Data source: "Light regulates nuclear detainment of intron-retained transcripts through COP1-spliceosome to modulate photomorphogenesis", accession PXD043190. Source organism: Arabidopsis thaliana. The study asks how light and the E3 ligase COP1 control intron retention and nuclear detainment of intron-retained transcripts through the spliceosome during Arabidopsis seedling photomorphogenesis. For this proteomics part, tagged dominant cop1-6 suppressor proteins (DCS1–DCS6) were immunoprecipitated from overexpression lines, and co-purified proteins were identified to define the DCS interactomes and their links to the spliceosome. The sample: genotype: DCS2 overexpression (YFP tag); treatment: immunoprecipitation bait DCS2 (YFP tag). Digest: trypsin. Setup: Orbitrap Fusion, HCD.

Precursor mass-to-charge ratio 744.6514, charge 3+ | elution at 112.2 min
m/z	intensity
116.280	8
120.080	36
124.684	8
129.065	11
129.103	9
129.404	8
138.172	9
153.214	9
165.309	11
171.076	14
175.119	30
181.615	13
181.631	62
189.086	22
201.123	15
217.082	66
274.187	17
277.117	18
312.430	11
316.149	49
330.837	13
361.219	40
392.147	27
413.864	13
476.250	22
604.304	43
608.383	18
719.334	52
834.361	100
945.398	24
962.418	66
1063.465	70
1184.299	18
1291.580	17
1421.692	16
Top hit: TDVMSMFEDLTQDDQDSVR - secure, 99%
Mods: none; Formula: C90H142N24O38S2; Theoretical neutral mass: 2230.9358 Da; Precursor error: -1.5 ppm; Share of listed intensity explained: 73%; Backbone bonds with an ion: 12 of 18
Identified fragments: 834.361 is y7, 1063.465 is y9, 962.418 is y8, 217.082 is b2, 719.334 is y6, 316.149 is b3, 604.304 is y5, 361.219 is y3, 120.080 is F immonium, 175.119 is y1, 392.147 is int FED, 945.398 is y8-NH3, 189.086 is a2, 476.250 is y4, 277.117 is int FE, 274.187 is y2, 1291.580 is y11